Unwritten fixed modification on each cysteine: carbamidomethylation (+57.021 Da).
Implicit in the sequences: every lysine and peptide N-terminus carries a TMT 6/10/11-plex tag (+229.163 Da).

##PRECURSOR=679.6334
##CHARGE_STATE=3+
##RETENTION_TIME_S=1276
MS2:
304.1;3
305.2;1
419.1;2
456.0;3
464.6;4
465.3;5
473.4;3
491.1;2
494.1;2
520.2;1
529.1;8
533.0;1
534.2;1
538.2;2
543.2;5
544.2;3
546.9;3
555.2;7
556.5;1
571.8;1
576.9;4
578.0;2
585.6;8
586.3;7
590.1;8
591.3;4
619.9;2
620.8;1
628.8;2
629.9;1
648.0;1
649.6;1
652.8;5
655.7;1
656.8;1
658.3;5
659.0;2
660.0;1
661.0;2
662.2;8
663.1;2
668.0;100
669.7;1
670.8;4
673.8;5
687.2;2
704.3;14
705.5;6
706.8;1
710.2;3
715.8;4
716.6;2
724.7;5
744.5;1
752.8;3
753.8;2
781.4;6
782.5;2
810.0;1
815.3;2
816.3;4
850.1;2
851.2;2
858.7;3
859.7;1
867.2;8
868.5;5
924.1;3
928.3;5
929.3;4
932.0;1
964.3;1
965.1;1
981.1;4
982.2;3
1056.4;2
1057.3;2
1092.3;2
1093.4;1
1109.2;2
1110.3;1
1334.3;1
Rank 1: TYTDAM[Oxidation]QNYNGNDER, 99%
Formula: C80[13C]4H126N23[15N]O33S
Theoretical neutral mass: 2035.8744 Da
Precursor mass error: +1.9 ppm
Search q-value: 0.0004
Protein: Tetraspanin-7 (Tspan7, Q62283)
Residues: 123-137
Marked peaks: y2 at 304.1 | y3 at 419.1 | y9²⁺ at 555.2 | b8²⁺ at 585.6 | y5 at 590.1 | y5+i at 591.3 | y10²⁺ at 628.8 | b9-H2O²⁺ at 658.3 | y6-NH3 at 687.2 | y6 at 704.3 | b4 at 710.2 | b11²⁺ at 752.8 | b5 at 781.4 | b5+i at 782.5 | b6 at 928.3

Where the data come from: The study's record names Homo sapiens and Mus musculus. Enzyme used for proteolysis: trypsin. Precursors were fragmented using CID. Fragments were measured at unit resolution, so match them within 0.5 m/z.